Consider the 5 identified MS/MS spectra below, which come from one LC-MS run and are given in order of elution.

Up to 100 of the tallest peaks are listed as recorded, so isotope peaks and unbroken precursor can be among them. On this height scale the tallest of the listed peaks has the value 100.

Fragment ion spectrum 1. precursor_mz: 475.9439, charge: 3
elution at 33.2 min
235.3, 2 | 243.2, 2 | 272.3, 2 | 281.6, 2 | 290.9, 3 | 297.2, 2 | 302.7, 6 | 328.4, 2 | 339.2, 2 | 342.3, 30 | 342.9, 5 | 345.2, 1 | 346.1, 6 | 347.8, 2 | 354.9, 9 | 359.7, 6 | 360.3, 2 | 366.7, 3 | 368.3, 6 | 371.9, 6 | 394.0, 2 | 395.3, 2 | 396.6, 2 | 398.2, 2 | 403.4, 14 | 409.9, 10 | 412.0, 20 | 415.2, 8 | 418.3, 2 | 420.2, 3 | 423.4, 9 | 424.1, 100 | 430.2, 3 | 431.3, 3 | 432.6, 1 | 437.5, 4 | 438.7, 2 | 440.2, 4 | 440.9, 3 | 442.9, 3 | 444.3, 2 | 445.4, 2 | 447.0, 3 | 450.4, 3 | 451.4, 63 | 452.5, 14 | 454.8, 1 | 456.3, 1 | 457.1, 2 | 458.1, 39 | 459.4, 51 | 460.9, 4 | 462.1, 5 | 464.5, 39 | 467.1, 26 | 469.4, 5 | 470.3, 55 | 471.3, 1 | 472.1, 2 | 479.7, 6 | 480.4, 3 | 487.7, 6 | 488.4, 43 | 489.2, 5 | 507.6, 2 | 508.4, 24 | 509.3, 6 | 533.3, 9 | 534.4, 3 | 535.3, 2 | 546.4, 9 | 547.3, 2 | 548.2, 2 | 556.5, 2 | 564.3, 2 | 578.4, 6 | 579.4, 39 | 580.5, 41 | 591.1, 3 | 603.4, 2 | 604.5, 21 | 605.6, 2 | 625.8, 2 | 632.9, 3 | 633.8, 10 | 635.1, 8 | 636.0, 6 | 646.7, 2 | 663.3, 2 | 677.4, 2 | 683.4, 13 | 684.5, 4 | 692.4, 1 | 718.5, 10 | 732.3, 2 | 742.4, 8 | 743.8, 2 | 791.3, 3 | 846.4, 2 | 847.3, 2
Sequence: [TMTpro]-DIANQEK[TMTpro] (firm, 98%)
PTMs: a TMTpro tag on the N-terminus and a TMTpro tag on K7
Calculated monoisotopic mass: 1424.8120 Da
Error: -1.5 ppm
Intensity explained: 42%
Backbone bonds with an ion: 6 of 6
Species: Homo sapiens
Ions assigned:
  354.9 y3²⁺
  412.0 y4²⁺
  420.2 b1
  424.1 b5²⁺
  451.4 y1
  452.5 y1 13C
  470.3 parent-H2O³⁺
  488.4 b6²⁺
  533.3 b2
  534.4 b2 13C
  580.5 y2
  604.5 b3
  605.6 b3 13C
  718.5 b4

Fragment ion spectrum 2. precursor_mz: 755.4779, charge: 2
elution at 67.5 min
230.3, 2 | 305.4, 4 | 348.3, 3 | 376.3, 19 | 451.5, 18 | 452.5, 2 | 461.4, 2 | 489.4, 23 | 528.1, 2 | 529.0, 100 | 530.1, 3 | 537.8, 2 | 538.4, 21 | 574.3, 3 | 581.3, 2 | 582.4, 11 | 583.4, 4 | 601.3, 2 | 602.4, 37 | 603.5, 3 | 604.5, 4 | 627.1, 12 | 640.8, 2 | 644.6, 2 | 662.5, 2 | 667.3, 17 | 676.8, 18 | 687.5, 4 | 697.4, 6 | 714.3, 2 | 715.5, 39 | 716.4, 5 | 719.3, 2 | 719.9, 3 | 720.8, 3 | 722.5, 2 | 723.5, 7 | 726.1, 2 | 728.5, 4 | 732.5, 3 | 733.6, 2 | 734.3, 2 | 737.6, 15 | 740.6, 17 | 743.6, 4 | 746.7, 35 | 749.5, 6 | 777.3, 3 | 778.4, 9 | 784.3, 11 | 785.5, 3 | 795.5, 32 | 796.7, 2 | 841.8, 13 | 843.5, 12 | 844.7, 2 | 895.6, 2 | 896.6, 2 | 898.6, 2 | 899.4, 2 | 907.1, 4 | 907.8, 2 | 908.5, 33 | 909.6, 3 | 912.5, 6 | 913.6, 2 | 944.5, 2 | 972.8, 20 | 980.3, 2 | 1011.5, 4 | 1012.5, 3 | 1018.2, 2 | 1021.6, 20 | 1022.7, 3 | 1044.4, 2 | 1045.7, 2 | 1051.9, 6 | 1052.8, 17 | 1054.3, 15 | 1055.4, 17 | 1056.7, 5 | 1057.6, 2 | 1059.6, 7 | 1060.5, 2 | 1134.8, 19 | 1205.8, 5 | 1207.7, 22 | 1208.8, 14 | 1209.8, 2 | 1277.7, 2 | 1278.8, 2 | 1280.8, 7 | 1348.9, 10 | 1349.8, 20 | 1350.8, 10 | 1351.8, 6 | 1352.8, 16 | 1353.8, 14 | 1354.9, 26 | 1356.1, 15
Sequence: [TMTpro]-ALLIQESK[TMTpro] (firm, 99%)
PTMs: a TMTpro tag on the N-terminus and a TMTpro tag on K8
Calculated monoisotopic mass: 1508.9423 Da
Error: -0.7 ppm
Intensity explained: 41%
Backbone bonds with an ion: 7 of 7
Species: Homo sapiens
Ions assigned:
  348.3 a1
  376.3 b1
  451.5 y1
  452.5 y1 13C
  489.4 b2
  538.4 y2
  602.4 b3
  603.5 b3 13C
  667.3 y3
  687.5 a4
  715.5 b4
  716.4 b4 13C
  746.7 parent-H2O²⁺
  778.4 y4-NH3
  795.5 y4
  796.7 y4 13C
  843.5 b5
  908.5 y5
  909.6 y5 13C
  972.8 b6
  1021.6 y6
  1022.7 y6 13C
  1059.6 b7
  1060.5 b7 13C
  1134.8 y7

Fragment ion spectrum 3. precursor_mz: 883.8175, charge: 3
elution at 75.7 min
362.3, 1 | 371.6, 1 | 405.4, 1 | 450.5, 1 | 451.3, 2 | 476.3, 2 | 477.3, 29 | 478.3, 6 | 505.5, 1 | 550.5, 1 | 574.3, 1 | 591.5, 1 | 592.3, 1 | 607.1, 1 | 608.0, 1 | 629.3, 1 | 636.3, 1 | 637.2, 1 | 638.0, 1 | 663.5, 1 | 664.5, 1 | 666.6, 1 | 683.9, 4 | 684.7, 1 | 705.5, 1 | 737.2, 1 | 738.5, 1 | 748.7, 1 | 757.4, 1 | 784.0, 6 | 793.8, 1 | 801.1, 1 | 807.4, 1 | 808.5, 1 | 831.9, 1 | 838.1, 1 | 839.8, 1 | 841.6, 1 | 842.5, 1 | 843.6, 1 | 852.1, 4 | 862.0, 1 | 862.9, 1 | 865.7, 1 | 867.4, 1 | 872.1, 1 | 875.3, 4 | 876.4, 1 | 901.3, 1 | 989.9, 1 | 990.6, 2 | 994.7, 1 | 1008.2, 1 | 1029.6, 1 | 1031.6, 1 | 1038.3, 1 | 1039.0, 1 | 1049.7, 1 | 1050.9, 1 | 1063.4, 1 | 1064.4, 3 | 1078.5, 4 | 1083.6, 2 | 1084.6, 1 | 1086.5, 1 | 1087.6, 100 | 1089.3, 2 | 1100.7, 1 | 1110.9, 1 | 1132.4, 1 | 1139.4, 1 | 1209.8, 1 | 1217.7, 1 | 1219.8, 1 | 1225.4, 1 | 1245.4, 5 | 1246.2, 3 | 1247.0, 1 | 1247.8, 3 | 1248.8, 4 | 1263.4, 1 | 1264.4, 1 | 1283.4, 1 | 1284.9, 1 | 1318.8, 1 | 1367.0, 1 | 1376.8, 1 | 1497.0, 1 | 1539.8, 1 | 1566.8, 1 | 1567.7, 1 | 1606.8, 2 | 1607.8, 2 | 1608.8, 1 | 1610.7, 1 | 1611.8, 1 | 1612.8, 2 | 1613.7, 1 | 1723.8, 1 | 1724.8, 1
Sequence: [TMTpro]-GDPPPISDAEFRPSSEIVK[TMTpro] (good, 90%)
PTMs: a TMTpro tag on the N-terminus and a TMTpro tag on K19
Calculated monoisotopic mass: 2648.4307 Da
Error: -0.0 ppm
Intensity explained: 58%
Backbone bonds with an ion: 3 of 18
Species: Homo sapiens
Ions assigned:
  477.3 b2
  478.3 b2 13C
  683.9 y9²⁺
  784.0 y11²⁺
  1087.6 y17²⁺

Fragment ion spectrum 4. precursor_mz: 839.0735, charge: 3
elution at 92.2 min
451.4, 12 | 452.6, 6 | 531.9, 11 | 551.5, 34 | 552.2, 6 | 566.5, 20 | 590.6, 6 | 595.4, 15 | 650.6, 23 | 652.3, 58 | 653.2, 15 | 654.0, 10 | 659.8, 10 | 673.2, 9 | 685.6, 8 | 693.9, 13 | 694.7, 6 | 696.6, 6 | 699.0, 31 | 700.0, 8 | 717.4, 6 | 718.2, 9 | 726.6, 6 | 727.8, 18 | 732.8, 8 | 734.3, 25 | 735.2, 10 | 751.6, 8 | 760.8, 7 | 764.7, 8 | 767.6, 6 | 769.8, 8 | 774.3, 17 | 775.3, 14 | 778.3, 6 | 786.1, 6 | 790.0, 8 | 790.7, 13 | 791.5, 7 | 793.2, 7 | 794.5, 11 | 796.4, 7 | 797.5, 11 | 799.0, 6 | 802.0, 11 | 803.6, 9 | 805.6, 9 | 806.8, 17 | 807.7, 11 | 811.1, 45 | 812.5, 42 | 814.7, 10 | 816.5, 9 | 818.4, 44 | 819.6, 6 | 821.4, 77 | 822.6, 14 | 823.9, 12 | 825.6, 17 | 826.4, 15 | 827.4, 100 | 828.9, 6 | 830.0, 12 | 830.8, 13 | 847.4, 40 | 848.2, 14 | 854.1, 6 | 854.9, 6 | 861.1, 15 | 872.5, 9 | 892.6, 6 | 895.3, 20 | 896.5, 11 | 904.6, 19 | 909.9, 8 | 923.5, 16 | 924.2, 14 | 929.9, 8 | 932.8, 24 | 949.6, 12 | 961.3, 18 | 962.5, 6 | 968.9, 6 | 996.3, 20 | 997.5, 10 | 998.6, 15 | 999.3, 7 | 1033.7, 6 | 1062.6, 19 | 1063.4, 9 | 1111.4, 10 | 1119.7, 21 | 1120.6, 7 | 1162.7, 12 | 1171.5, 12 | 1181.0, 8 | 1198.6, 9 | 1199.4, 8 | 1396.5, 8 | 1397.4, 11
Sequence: [TMTpro]-NFPAIGGTGPTSDTGWGC[Carbamidomethyl]M[Oxidation]LR (firm, 99%)
PTMs: a TMTpro tag on the N-terminus, carbamidomethylation on C18 and oxidation on M19
Calculated monoisotopic mass: 2514.1956 Da
Error: +1.2 ppm
Intensity explained: 37%
Backbone bonds with an ion: 10 of 20
Species: Homo sapiens
Ions assigned:
  595.4 y4
  650.6 y11²⁺ or b11-H2O²⁺
  652.3 y5
  653.2 y5 13C
  699.0 y12²⁺
  717.4 b4-NH3
  734.3 b4
  735.2 b4 13C
  802.0 b14-H2O²⁺
  811.1 b14²⁺
  821.4 y6-NH3
  822.6 y6-NH3 13C
  847.4 b5
  895.3 y7
  896.5 y7 13C
  904.6 b6
  961.3 b7 or b17²⁺
  996.3 y8
  1062.6 b8
  1063.4 b8 13C
  1111.4 y9
  1119.7 b9
  1120.6 b9 13C
  1198.6 y10 or b10-H2O
  1396.5 y12

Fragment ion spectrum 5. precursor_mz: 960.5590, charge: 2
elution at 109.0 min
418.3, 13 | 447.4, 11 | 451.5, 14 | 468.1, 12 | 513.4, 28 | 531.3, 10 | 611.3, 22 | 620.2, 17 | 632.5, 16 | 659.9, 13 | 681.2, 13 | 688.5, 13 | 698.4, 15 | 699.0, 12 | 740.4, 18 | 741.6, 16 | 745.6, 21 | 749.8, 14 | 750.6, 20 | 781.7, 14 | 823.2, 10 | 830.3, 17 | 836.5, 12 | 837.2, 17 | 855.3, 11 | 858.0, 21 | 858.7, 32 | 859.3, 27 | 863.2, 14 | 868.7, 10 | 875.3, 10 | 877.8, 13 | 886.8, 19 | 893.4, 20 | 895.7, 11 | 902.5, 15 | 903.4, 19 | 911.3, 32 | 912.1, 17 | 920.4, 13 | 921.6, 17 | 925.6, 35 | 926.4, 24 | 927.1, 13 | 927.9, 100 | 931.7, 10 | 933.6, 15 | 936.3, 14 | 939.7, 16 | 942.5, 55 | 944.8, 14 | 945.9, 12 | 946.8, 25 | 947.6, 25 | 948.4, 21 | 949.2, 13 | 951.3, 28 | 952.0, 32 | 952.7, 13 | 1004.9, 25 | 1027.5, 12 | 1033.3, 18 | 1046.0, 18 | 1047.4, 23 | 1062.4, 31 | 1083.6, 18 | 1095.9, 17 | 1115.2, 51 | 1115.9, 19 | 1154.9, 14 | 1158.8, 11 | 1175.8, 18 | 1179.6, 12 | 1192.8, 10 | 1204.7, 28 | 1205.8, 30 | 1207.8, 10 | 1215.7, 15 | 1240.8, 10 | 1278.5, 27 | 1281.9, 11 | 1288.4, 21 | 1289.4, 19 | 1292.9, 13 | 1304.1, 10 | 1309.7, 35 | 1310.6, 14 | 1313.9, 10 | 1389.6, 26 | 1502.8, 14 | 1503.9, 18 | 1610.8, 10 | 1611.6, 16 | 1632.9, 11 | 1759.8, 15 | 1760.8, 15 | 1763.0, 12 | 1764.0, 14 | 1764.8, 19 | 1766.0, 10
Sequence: [TMTpro]-LLTLLNSYSPPELR (firm, 99%)
PTMs: a TMTpro tag on the N-terminus
Calculated monoisotopic mass: 1919.1053 Da
Error: -0.9 ppm
Intensity explained: 18%
Backbone bonds with an ion: 9 of 13
Species: Homo sapiens
Ions assigned:
  418.3 b1
  513.4 b2-H2O
  531.3 b2
  611.3 y5
  632.5 b3
  698.4 y6
  745.6 b4
  858.7 b5
  1062.4 y9
  1204.7 b8-H2O
  1309.7 b9
  1310.6 b9 13C
  1389.6 y12
  1502.8 y13
  1503.9 b11
  1632.9 b12

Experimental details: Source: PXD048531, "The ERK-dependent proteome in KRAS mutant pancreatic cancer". In terms of species, the sample is from Homo sapiens. The sample: material: cultured cells; health: pancreatic ductal adenocarcinoma (KRAS mutant); extract: total peptides (global proteome); multiplexed conditions: SCH772984 1 uM vs vehicle (DMSO), 1 h and 24 h; fraction: 15. Protease for the digest: trypsin. Instrument: Orbitrap Fusion Lumos (fragmentation by CID). Fragments were measured at unit resolution, so match them within 0.5 m/z.